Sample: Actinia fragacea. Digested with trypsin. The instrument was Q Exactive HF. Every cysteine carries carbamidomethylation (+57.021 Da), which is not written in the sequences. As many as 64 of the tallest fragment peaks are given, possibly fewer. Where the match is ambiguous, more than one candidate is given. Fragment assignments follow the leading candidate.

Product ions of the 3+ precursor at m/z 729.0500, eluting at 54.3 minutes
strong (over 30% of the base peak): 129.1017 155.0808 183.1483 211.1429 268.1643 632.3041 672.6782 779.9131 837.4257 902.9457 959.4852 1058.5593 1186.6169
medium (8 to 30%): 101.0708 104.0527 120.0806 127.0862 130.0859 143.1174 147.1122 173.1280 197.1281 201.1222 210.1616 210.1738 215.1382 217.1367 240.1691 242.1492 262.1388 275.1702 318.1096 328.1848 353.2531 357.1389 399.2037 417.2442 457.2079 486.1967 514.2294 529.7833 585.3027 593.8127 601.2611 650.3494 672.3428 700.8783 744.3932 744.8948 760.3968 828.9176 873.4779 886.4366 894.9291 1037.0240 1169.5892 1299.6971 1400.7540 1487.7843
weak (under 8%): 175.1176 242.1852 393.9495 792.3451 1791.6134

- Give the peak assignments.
  147.1122: y1
262.1388: y2
632.3041: y5
760.3968: y6
873.4779: y7
1058.5593: y9
529.7833: y9^2
1186.6169: y10
593.8127: y10^2
1299.6971: y11
650.3494: y11^2
1400.7540: y12
700.8783: y12^2
1487.7843: y13
744.3932: y13^2
779.9131: y14^2
837.4257: y15^2
902.9457: y16^2
959.4852: y17^2
672.3428: y18^3
268.1643: b3
886.4366: b9
129.1017: y1-H2O
130.0859: y1-NH3
1169.5892: y10-NH3
585.3027: y10-NH3^2
828.9176: y15-NH3^2
143.1174: a2
240.1691: a3
127.0862: internal GP-CO
155.0808: internal GP
183.1483: internal PL-CO
197.1281: internal TI-H2O
211.1429: internal PL
215.1382: internal TI
242.1492: internal IQ
242.1852: internal IK
318.1096: internal MDA
399.2037: internal GPLM
457.2079: internal PLMD
486.1967: internal PCLD
101.0708: Imm-Q
104.0527: Imm-M
672.6782: y18^3 isotope
744.8948: y13^2 isotope

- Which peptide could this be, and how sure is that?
  IGPLMDASTIQGQIKPCLDK [0.99]